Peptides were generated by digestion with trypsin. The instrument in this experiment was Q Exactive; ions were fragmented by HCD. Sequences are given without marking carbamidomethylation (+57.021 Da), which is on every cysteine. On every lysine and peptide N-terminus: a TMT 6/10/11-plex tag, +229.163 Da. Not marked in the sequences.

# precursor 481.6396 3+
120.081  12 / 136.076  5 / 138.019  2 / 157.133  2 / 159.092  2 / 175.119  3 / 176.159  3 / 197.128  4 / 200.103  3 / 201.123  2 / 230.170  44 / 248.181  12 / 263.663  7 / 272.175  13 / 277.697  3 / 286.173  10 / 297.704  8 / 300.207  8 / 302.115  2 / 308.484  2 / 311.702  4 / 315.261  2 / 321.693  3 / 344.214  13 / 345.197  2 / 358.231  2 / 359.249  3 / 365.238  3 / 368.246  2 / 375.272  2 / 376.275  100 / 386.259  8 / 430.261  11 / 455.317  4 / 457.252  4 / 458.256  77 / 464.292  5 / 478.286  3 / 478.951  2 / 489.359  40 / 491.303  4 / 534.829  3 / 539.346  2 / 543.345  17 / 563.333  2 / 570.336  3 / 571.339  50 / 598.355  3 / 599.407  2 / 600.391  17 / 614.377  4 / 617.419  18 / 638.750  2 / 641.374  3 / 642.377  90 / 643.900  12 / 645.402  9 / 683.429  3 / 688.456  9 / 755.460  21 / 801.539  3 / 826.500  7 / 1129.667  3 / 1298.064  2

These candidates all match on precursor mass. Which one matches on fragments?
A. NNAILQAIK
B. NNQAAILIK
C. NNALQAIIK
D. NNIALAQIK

Option D.

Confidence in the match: 99%
Matched peaks:
internal-AQ	200.103
whole tag	230.170
b1	344.214
y1-NH3	359.249
y1	376.275
a2	430.261
b2	458.256
y2	489.359
a3	543.345
b3	571.339
y3-H2O	599.407
y3-NH3	600.391
y3	617.419
b4	642.377
y4	688.456
b5	755.460
y5	801.539
b6	826.500